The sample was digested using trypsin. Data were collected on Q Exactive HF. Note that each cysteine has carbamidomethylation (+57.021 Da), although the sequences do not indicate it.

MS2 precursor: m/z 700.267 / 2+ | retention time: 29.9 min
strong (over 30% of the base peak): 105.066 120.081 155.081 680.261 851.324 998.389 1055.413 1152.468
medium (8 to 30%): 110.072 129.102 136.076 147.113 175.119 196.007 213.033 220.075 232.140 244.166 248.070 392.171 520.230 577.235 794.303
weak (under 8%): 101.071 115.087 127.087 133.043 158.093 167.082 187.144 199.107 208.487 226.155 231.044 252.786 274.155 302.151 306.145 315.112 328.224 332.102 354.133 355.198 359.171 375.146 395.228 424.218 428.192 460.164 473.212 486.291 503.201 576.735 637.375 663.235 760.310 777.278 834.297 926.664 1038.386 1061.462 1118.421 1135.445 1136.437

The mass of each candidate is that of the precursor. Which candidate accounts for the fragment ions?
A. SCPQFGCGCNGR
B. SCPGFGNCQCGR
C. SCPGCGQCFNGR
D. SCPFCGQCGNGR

Option B. A count of matched b and y ions gives 6 for A, 12 for B, 7 for C and 6 for D.

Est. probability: 0.99
Identified fragments: Q immonium (101.071), F immonium (120.081), int. PG-28 (127.087), C(cam) immonium (133.043), int. PG (155.081), y1-17 (158.093), y1 (175.119), a2 (220.075), y2 (232.140), b2 (248.070), int. PGF (302.151), int. CPG (315.112), int. GNC (332.102), int. PGFG (359.171), y3-17 (375.146), y3 (392.171), int. GNCQ (460.164), int. PGFGN (473.212), y4-17 (503.201), y4 (520.230), y10^2+ (576.735), y5-17 (663.235), y5 (680.261), y6-17 (777.278), y6 (794.303), y7-17 (834.297), y7 (851.324), y8 (998.389), y9-17 (1038.386), y9 (1055.413), y10-17 (1135.445), y10 (1152.468)